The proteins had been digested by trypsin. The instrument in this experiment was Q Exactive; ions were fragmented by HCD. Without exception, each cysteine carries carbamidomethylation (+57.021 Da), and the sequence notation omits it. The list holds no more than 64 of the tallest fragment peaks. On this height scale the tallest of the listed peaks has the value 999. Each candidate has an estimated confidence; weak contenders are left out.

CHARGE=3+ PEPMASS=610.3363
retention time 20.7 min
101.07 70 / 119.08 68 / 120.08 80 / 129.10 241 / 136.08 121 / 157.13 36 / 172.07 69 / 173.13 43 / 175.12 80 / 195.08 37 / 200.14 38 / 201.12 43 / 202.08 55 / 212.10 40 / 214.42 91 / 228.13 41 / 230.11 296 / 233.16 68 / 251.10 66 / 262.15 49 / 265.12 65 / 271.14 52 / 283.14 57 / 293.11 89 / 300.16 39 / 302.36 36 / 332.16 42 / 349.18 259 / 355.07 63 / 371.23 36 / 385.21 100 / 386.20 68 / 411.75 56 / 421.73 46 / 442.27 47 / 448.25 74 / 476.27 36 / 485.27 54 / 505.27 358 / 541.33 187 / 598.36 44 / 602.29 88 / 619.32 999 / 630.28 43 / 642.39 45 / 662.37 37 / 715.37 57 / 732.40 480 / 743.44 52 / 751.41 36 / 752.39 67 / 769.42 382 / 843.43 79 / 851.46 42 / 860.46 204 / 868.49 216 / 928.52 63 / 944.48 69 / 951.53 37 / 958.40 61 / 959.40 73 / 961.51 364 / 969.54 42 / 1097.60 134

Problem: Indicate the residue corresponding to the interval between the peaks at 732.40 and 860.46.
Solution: The gap is 128.06, which matches glutamine (Q), residue mass 128.06.

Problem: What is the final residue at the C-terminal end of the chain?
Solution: It is arginine (R).

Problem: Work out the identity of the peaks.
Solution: 175.12 [y1 +R] | 262.15 [y2 +S] | 349.18 [y3 +S] | 448.25 [y4 +V] | 505.27 [y5 +G] | 619.32 [y6 +N] | 732.40 [y7 +I] | 860.46 [y8 +Q] | 961.51 [y9 +T] | 371.23 [b3 +KLE] | 442.27 [b4 +A] | 541.33 [b5 +V] | 598.36 [b6 +G] | 769.42 [b8 +NG] | 385.21 [b8 2+] | 868.49 [b9 +V] | 969.54 [b10 +T] | 485.27 [b10 2+] | 1097.60 [b11 +Q] | 332.16 [y3-NH3] | 602.29 [y6-NH3] | 715.37 [y7-NH3] | 843.43 [y8-NH3] | 421.73 [y8-H2O 2+] | 944.48 [y9-NH3] | 751.41 [b8-H2O] | 752.39 [b8-NH3] | 851.46 [b9-NH3] | 951.53 [b10-H2O] | 476.27 [b10-H2O 2+] | 172.07 [int. GN] | 173.13 [int. VT-CO] | 200.14 [int. IN-CO] | 201.12 [int. VT] | 212.10 [int. TQ-H2O] | 228.13 [int. IN] | 230.11 [int. TQ] | 271.14 [int. VGN] | 300.16 [int. EAV] | 386.20 [int. GVTQ] | 101.07 [imm(Q)]

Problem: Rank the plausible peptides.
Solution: KLEAVGNGVTQINGVSSR
Estimated probability: 99%

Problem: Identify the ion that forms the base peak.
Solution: m/z 619.32 is labelled y6, which refers to the last 6 residues (NGVSSR), charge 1+.

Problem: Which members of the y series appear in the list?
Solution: y1, y2, y3, y4, y5, y6, y7, y8 and y9.